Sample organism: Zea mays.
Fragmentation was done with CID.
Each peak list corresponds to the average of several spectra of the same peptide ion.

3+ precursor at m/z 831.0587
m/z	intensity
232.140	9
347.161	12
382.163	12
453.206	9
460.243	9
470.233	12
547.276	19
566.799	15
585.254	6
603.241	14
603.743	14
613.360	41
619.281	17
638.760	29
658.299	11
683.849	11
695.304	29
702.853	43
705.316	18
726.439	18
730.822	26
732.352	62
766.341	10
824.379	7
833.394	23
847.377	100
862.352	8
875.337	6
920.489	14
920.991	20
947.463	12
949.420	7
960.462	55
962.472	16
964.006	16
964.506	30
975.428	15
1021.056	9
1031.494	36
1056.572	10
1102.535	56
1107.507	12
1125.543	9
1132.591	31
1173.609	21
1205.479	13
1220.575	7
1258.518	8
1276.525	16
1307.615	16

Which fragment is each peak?
232.140: y2 +GR, 347.161: y3 +D, 460.243: y4 +L, 547.276: y5 +S, 732.352: y7 +GQ, 847.377: y8 +D, 960.462: y9 +L, 1031.494: y10 +A, 1102.535: y11 +A, 862.352: b8, 975.428: b9 +L, 1205.479: b11 +DD, 1276.525: b12 +A, 658.299: y6-NH3, 1258.518: b12-H2O

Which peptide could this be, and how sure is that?
1. VTMASQDELDDAIAALDGQSLDGR (prob. 99%)

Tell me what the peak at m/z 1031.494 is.
mz=1031.494; ion=y10; description=the last 10 residues (ALDGQSLDGR), charge 1+

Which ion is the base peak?
The peak at m/z 847.377 is the ion y8, which here means the last 8 residues (DGQSLDGR), charge 1+.

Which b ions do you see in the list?
b8, b9, b11 and b12.

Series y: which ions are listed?
y2, y3, y4, y5, y7, y8, y9, y10 and y11.